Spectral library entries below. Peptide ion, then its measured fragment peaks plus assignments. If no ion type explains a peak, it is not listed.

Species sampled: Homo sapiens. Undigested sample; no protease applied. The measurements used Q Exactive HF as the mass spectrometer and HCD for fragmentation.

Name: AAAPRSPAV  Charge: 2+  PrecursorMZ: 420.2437
m/z 60.045: 67 "imm. S"
m/z 70.066: 318 "imm. P"
m/z 72.082: 419 "imm. V"
m/z 112.087: 27 "imm. R-NH3"
m/z 115.087: 511 "a2"
m/z 118.087: 302 "y1"
m/z 141.103: 46 "AP-CO internal"
m/z 143.082: 999 "b2"
m/z 169.097: 231 "AP internal"
m/z 214.119: 177 "b3"
m/z 240.135: 39 "AAP internal"
m/z 254.162: 27 "PR internal"
m/z 313.685: 123 "y6++"
m/z 349.204: 42 "y7++"
m/z 509.283: 114 "PRSPA internal"
m/z 529.310: 29 "y5"
m/z 554.306: 27 "b6"
m/z 626.363: 442 "y6"
m/z 694.399: 44 "a8"
m/z 697.400: 166 "y7"
m/z 722.395: 63 "b8"
Probability: 0.98

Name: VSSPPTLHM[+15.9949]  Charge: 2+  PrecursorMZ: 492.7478
m/z 70.066: 928 "imm. P"
m/z 72.082: 959 "imm. V"
m/z 74.061: 146 "imm. T"
m/z 86.097: 999 "imm. L/I"
m/z 102.056: 227 "y1-CH4SO"
m/z 110.072: 244 "imm. H"
m/z 159.113: 221 "a2"
m/z 166.054: 150 "y1"
m/z 169.098: 210 "b2-H2O"
m/z 187.108: 198 "b2"
m/z 256.130: 130 "b3-H2O"
m/z 303.113: 179 "y2"
m/z 307.652: 70 "y5++"
m/z 324.180: 77 "y6-CH4SO++"
m/z 356.179: 463 "y6++"
m/z 390.688: 81 "y7-H2O++"
m/z 546.305: 108 "PPTLH internal"
m/z 550.298: 80 "y5-CH4SO"
m/z 614.298: 351 "y5"
m/z 647.351: 157 "y6-CH4SO"
m/z 711.350: 158 "y6"
m/z 798.384: 66 "y7"
Probability: 0.98

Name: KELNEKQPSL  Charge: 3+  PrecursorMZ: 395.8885
m/z 84.045: 95 "imm. E-H2O"
m/z 84.082: 999 "imm. K-NH3"
m/z 86.097: 701 "imm. L/I"
m/z 101.072: 94 "imm. Q"
m/z 102.056: 65 "imm. E"
m/z 132.102: 314 "y1"
m/z 240.135: 248 "b2-H2O"
m/z 241.118: 66 "b2-NH3"
m/z 258.145: 74 "b2"
m/z 278.161: 378 "y5-NH3++"
m/z 286.674: 149 "y5++"
m/z 299.148: 121 "b5-NH3++"
m/z 371.229: 79 "b3"
m/z 390.213: 278 "precursor-NH3+++"
m/z 444.246: 76 "y4"
m/z 520.274: 52 "y9-H2O++"
m/z 555.315: 210 "y5-NH3"
m/z 572.341: 73 "y5"
Probability: 0.98